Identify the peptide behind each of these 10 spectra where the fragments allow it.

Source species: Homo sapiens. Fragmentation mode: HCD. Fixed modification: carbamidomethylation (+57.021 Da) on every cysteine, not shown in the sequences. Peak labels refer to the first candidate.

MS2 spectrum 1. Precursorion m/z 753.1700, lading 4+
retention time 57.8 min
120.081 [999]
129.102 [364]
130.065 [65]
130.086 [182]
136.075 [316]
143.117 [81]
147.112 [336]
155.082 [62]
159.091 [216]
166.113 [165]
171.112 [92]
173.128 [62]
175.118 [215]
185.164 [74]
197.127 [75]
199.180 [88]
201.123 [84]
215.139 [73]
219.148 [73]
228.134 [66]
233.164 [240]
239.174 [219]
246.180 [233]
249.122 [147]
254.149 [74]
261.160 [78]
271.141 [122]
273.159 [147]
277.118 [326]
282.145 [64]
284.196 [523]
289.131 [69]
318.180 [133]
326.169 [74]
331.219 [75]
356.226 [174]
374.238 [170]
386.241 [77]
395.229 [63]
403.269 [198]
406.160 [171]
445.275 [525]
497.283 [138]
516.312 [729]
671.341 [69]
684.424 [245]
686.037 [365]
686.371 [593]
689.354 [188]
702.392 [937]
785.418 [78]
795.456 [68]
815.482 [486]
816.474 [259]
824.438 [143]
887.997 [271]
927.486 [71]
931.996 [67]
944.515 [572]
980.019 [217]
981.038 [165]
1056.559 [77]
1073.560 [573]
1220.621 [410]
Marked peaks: y1 at 147.112 | y2 at 246.180 | y3 at 374.238 | y4 at 445.275 | y5 at 516.312 | y6 at 702.392 | y8 at 944.515 | y9 at 1073.560 | y10 at 1220.621 | y1-H2O at 129.102 | y1-NH3 at 130.086 | y3-H2O at 356.226 | y8-NH3 at 927.486 | LG-CO internal at 143.117 | LG internal at 171.112 | QV internal at 228.134 | LF-CO internal at 233.164 | FE-CO internal at 249.122 | LF internal at 261.160 | AAQ internal at 271.141 | FE internal at 277.118 | LGL internal at 284.196 | GLF internal at 318.180 | FEE internal at 406.160 | imm F at 120.081 | imm W at 159.091
Assignment: [+43.0058]-AVVSTPPRWLAERLGLFEELWAAQVK (confidence 90%)
Intensity explained: 59%
Bond coverage: 9 of 25
Protein match: Threonine--tRNA ligase, mitochondrial (TARS2, Q9BW92)
Organism: Homo sapiens

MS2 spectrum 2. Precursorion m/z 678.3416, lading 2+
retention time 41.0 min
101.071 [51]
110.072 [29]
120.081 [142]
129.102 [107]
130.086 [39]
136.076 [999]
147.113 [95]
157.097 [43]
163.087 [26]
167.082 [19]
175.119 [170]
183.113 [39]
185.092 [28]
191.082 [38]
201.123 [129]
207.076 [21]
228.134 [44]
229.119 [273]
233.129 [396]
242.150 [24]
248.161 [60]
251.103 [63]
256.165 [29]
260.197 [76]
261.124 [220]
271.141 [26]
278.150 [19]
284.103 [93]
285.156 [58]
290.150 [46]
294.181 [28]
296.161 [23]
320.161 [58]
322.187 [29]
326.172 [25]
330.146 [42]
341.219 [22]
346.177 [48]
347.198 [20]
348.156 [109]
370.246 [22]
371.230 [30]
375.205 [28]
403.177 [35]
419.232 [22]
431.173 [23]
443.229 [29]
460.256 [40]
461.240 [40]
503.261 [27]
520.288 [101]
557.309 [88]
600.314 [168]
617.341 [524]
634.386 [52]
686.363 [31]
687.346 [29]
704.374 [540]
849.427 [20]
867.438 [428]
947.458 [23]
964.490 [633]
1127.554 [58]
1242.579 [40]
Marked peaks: y1 at 175.119 | y2 at 322.187 | y4 at 520.288 | y5 at 617.341 | y6 at 704.374 | y7 at 867.438 | y8 at 964.490 | y9 at 1127.554 | y10 at 1242.579 | b2 at 229.119 | y4-NH3 at 503.261 | y5-NH3 at 600.314 | y6-H2O at 686.363 | y6-NH3 at 687.346 | y7-H2O at 849.427 | y8-NH3 at 947.458 | a2 at 201.123 | SP-CO internal at 157.097 | SP-H2O internal at 167.082 | SP internal at 185.092 | YP-CO internal at 233.129 | YS internal at 251.103 | YP internal at 261.124 | PPT-H2O internal at 278.150 | PPT internal at 296.161 | PYS-H2O internal at 330.146 | PTF internal at 346.177 | PYS internal at 348.156 | PPTF internal at 443.229 | imm F at 120.081 | imm Y at 136.076
Assignment: IDYPYSPPTFR (confidence 99%)
Intensity explained: 79%
Bond coverage: 9 of 10
Protein match: Ubiquitin-conjugating enzyme E2 R2 (UBE2R2, Q712K3)
Organism: Homo sapiens

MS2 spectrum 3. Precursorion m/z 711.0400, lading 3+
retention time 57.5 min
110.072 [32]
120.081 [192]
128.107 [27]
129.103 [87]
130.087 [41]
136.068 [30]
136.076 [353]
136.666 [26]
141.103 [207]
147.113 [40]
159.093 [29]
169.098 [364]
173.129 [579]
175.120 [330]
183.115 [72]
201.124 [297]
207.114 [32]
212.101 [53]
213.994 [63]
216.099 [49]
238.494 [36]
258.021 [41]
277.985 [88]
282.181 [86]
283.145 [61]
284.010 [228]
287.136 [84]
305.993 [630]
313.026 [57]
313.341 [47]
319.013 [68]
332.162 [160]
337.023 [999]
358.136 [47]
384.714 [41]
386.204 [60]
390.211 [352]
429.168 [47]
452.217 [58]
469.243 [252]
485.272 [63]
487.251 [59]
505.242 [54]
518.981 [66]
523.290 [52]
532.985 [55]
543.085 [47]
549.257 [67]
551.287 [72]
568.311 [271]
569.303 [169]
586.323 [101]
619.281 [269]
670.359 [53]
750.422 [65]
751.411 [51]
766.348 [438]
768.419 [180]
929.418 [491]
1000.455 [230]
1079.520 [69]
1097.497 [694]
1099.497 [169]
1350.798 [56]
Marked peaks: y1 at 175.120 | y3 at 390.211 | y4 at 505.242 | y5 at 619.281 | y6 at 766.348 | y7 at 929.418 | y8 at 1000.455 | y9 at 1097.497 | y9(2+) at 549.257 | b5 at 551.287 | PAY internal at 332.162 | imm H at 110.072 | imm F at 120.081 | imm Y at 136.076
Assignment: [+42.0106]-GKVHSAVITVPAYFNDSQR (confidence 99%)
Intensity explained: 37%
Bond coverage: 9 of 18
Protein match: Heat shock-related 70 kDa protein 2 (HSPA2, P54652)
Organism: Homo sapiens

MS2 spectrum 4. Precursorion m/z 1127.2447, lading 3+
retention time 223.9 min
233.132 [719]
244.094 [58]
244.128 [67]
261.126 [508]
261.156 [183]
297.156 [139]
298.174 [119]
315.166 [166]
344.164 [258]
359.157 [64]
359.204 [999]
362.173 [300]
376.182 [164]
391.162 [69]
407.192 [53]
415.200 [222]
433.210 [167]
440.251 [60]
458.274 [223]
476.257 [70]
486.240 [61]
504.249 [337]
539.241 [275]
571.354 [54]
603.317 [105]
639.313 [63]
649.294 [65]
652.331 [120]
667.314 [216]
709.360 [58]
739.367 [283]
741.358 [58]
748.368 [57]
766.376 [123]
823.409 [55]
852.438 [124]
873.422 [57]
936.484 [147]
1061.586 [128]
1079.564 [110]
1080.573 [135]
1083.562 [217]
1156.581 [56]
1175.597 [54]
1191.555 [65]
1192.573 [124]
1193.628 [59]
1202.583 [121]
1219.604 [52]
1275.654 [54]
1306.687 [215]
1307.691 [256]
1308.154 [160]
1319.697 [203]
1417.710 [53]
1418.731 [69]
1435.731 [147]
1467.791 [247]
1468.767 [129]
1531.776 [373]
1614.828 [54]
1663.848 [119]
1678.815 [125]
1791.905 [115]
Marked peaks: y2 at 261.156 | y3 at 376.182 | y4 at 539.241 | y5 at 652.331 | y6 at 739.367 | y7 at 852.438 | y9 at 1079.564 | y11 at 1306.687 | y12 at 1435.731 | y14 at 1663.848 | y15 at 1791.905 | b8(2+) at 486.240 | y2-NH3 at 244.128 | y3-NH3 at 359.157 | y4-H2O(2+) at 261.126 | y12-H2O at 1417.710 | y12-NH3 at 1418.731 | y12-H2O(2+) at 709.360 | y13-NH3 at 1531.776 | y14-H2O(2+) at 823.409 | VNT-H2O internal at 297.156 | VNT internal at 315.166 | FQD internal at 391.162 | y9 isotope at 1080.573 | y11 isotope at 1307.691
Assignment: [+43.0058]-NANKINCLRVNTFQDLQ[+0.9840]NLNLLSLYDNK (confidence 45%) / [+43.0058]-NANKINCLRVNTFQDLQN[+0.9840]LNLLSLYDNK (confidence 30%) / [+43.0058]-NANKINCLRVNTFQDLQNLN[+0.9840]LLSLYDNK (confidence 15%) / none of these (confidence 10%)
Protein match: Slit homolog 3 protein (SLIT3, O75094)
Organism: Homo sapiens

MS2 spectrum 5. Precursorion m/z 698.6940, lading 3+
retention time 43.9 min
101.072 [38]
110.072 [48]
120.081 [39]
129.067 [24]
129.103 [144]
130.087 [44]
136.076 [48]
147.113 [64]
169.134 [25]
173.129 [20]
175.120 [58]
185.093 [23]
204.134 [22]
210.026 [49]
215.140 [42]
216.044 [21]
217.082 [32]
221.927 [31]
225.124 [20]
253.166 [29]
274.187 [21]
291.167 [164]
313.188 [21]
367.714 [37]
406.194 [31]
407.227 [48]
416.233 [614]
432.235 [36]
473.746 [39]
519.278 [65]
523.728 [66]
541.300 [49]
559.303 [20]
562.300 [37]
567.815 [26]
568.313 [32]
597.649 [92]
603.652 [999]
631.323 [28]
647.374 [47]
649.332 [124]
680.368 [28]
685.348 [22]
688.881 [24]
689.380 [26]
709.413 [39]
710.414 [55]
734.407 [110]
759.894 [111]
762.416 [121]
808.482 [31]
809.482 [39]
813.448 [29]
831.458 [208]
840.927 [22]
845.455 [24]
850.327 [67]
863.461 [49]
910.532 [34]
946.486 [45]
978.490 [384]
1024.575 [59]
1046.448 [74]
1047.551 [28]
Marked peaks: y1 at 147.113 | y2 at 204.134 | y3 at 291.167 | y4 at 406.194 | y5 at 519.278 | y6 at 647.374 | y7 at 734.407 | y8 at 831.458 | y8(2+) at 416.233 | y9 at 946.486 | y9(2+) at 473.746 | y16(3+) at 603.652 | b8 at 1047.551 | y1-H2O at 129.103 | y1-NH3 at 130.087 | y8-H2O at 813.448 | y8-H2O(2+) at 407.227 | PSK internal at 313.188 | PSKLD internal at 541.300 | IRYE internal at 562.300 | imm Y at 136.076
Assignment: [+42.0106]-DKIRYESLTDPSKLDSGK (confidence 99%)
Intensity explained: 57%
Bond coverage: 11 of 17

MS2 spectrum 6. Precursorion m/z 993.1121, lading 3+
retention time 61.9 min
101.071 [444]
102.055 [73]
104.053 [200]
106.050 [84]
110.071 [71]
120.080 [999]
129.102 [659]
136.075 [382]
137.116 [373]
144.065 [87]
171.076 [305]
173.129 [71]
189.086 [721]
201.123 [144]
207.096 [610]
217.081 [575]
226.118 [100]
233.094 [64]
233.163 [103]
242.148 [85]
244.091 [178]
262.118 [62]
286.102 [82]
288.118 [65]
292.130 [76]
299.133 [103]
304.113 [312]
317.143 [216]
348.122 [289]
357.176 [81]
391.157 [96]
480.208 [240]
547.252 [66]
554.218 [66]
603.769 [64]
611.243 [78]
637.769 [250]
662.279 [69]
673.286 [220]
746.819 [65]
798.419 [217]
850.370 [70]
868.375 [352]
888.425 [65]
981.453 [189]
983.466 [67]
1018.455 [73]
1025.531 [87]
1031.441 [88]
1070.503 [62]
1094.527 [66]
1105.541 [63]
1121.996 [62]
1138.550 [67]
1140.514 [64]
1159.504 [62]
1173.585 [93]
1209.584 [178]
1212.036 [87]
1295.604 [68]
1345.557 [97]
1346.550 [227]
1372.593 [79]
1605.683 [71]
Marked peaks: y1 at 106.050 | y2 at 207.096 | y5 at 554.218 | y9 at 981.453 | b2 at 189.086 | b3 at 317.143 | b4 at 480.208 | b5 at 611.243 | b7 at 868.375 | b8 at 1031.441 | b9 at 1159.504 | b10(2+) at 637.769 | b11 at 1345.557 | b11(2+) at 673.286 | b12(2+) at 746.819 | b20(2+) at 1212.036 | y3-H2O at 304.113 | y11-H2O(2+) at 603.769 | b2-H2O at 171.076 | b3-H2O at 299.133 | b7-H2O at 850.370 | b19-H2O(2+) at 1138.550 | DT internal at 217.081 | TM internal at 233.094 | QD internal at 244.091 | FN internal at 262.118 | GET internal at 288.118 | QY internal at 292.130 | TMD internal at 348.122 | NEL internal at 357.176 | FNE internal at 391.157 | imm Q at 101.071 | imm E at 102.055 | imm M at 104.053 | imm F at 120.080 | imm Y at 136.075 | b11 isotope at 1346.550
Assignment: STQYMKEYQDAFLFNELKGETMDTS picked at isotope +1 (confidence 80%) / STQYMKEYQDAFLFN[+0.9840]ELKGETMDTS (confidence 5%)
Protein match: RuvB-like 2 (RUVBL2, Q9Y230)
Organism: Homo sapiens

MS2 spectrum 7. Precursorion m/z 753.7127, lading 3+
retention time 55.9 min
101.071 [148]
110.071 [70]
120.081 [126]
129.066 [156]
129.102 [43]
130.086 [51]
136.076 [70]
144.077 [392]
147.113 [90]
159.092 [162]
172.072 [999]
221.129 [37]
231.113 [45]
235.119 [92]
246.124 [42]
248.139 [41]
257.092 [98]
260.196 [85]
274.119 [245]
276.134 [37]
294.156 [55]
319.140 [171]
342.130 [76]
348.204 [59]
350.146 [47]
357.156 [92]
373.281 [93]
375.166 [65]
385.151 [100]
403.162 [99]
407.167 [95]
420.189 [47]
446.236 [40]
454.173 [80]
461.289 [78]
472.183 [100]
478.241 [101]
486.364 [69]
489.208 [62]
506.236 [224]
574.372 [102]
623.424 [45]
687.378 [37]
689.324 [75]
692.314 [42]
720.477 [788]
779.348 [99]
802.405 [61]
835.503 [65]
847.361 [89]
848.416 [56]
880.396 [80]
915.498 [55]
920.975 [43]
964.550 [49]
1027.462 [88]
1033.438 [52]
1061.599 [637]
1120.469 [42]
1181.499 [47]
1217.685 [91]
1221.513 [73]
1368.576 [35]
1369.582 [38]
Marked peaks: y1 at 147.113 | y2 at 260.196 | y3 at 373.281 | y4 at 486.364 | y5 at 623.424 | y6 at 720.477 | y7 at 835.503 | y8 at 964.550 | y9 at 1061.599 | y11 at 1217.685 | b1 at 172.072 | b2 at 319.140 | b3 at 420.189 | y1-H2O at 129.102 | y1-NH3 at 130.086 | b3-NH3 at 403.162 | b4-H2O at 489.208 | b10-NH3 at 1181.499 | a1 at 144.077 | PH internal at 235.119 | SW-CO internal at 246.124 | SW internal at 274.119 | HGV internal at 294.156 | PED internal at 342.130 | PHL internal at 348.204 | PDH internal at 350.146 | TSW-H2O internal at 357.156 | TSW internal at 375.166 | PDHG internal at 407.167 | PHLL internal at 461.289 | PDHGV internal at 506.236 | PHLLL internal at 574.372 | PEDPHL internal at 689.324 | imm Q at 101.071 | imm H at 110.071 | imm F at 120.081 | imm W at 159.092
Assignment: [+43.0058]-QFTSWPDHGVPEDPHLLLK (confidence 99%)
Intensity explained: 76%
Bond coverage: 13 of 18
Protein match: Receptor-type tyrosine-protein phosphatase C (PTPRC, P08575)
Organism: Homo sapiens

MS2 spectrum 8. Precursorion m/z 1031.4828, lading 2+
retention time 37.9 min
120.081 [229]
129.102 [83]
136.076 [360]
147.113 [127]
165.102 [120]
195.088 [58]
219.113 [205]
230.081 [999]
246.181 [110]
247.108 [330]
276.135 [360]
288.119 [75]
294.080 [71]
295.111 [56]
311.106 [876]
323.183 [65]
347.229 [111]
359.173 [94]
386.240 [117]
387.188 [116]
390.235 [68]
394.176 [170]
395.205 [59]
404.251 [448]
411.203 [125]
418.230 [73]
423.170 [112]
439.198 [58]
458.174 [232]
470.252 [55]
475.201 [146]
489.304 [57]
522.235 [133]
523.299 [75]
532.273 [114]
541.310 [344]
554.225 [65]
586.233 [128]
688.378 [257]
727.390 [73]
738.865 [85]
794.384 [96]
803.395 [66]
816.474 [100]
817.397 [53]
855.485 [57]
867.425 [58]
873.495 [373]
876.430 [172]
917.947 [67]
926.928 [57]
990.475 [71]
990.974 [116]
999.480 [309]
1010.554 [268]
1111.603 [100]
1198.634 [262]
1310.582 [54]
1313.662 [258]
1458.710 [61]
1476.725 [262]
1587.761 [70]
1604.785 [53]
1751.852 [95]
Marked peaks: y1 at 147.113 | y2 at 246.181 | y3 at 347.229 | y4 at 404.251 | y5 at 541.310 | y6 at 688.378 | y7 at 816.474 | y8 at 873.495 | y9 at 1010.554 | y10 at 1111.603 | y11 at 1198.634 | y12 at 1313.662 | y13 at 1476.725 | y13(2+) at 738.865 | y14 at 1604.785 | y15 at 1751.852 | y15(2+) at 876.430 | b2 at 311.106 | b3 at 458.174 | b4 at 586.233 | y1-H2O at 129.102 | y4-H2O at 386.240 | y5-H2O at 523.299 | y8-H2O at 855.485 | y13-H2O at 1458.710 | y14-NH3 at 1587.761 | y14-NH3(2+) at 794.384 | y15-H2O(2+) at 867.425 | b2-CH4SO at 247.108 | b3-CH4SO at 394.176 | b4-CH4SO at 522.235 | b11-CH4SO at 1310.582 | parent-CH4SO(2+) at 999.480 | HG internal at 195.088 | FQ internal at 276.135 | M[+15.9949]F internal at 295.111 | HGK internal at 323.183 | HGTV internal at 395.205 | M[+15.9949]FQ internal at 423.170 | FQY internal at 439.198 | HGKF internal at 470.252 | FQYD internal at 554.225 | imm F at 120.081 | imm Y at 136.076
Assignment: YM[+15.9949]FQYDSTHGKFHGTVK (confidence 99%)
Intensity explained: 74%
Bond coverage: 15 of 16
Protein match: Glyceraldehyde-3-phosphate dehydrogenase (GAPDH, P04406)
Organism: Homo sapiens

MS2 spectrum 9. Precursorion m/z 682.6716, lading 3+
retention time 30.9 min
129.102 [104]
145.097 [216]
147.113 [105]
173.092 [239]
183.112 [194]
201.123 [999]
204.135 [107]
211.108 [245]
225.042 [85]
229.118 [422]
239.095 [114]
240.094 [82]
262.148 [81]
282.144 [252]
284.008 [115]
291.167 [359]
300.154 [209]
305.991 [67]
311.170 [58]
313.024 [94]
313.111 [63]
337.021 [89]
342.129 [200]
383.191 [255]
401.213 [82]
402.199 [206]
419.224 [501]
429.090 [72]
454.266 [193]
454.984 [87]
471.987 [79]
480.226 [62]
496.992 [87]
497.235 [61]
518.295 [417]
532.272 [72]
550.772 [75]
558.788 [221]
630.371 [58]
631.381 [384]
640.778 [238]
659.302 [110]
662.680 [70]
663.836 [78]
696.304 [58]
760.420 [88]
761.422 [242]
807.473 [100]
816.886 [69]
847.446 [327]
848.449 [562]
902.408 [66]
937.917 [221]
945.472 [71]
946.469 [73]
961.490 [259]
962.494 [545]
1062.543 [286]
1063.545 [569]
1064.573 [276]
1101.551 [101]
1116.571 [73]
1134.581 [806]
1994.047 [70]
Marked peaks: y1 at 147.113 | y2 at 204.135 | y3 at 291.167 | y4 at 419.224 | y5 at 518.295 | y6 at 631.381 | y7 at 760.420 | y8 at 847.446 | y9 at 961.490 | y10 at 1062.543 | y1-H2O at 129.102 | y4-H2O at 401.213 | y4-NH3 at 402.199 | y11-NH3(2+) at 558.788 | EVA-H2O internal at 282.144 | EVA internal at 300.154
Assignment: [+43.0058]-EELNREVATNSELVQSGK (confidence 90%)
Intensity explained: 31%
Bond coverage: 10 of 17

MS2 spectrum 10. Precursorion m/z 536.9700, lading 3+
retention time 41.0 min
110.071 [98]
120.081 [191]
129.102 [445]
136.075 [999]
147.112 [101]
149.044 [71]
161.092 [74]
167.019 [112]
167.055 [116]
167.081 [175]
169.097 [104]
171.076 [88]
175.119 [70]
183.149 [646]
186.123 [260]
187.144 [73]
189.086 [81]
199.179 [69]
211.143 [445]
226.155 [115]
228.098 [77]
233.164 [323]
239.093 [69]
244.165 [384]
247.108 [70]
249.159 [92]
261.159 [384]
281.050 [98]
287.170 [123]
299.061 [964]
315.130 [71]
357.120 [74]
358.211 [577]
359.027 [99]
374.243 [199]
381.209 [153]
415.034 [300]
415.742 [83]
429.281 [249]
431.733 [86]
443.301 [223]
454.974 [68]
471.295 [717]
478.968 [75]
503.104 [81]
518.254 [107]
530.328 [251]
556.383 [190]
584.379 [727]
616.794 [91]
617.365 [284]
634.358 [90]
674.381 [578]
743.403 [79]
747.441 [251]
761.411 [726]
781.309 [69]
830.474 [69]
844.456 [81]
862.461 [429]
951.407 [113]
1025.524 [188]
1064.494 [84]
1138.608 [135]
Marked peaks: y1 at 147.112 | y2 at 244.165 | y4 at 429.281 | y5 at 530.328 | y6 at 617.365 | y7 at 674.381 | y8 at 761.411 | y8(2+) at 381.209 | y9 at 862.461 | y9(2+) at 431.733 | y10 at 1025.524 | y11 at 1138.608 | b2 at 211.143 | b3 at 358.211 | b4 at 471.295 | b5 at 584.379 | b6 at 747.441 | y1-H2O at 129.102 | y2-H2O at 226.155 | y8-H2O at 743.403 | y9-H2O at 844.456 | b7-H2O at 830.474 | a2 at 183.149 | a4 at 443.301 | a5 at 556.383 | TS-CO internal at 161.092 | TS-H2O internal at 171.076 | GK internal at 186.123 | TS internal at 189.086 | LF-CO internal at 233.164 | LF internal at 261.159 | TGK internal at 287.170 | LFI internal at 374.243 | imm F at 120.081 | imm Y at 136.075
Assignment: PLFILYTSGSTGKPK (confidence 99%)
Intensity explained: 75%
Bond coverage: 12 of 14
Protein match: Acetyl-coenzyme A synthetase, cytoplasmic (ACSS2, Q9NR19)
Organism: Homo sapiens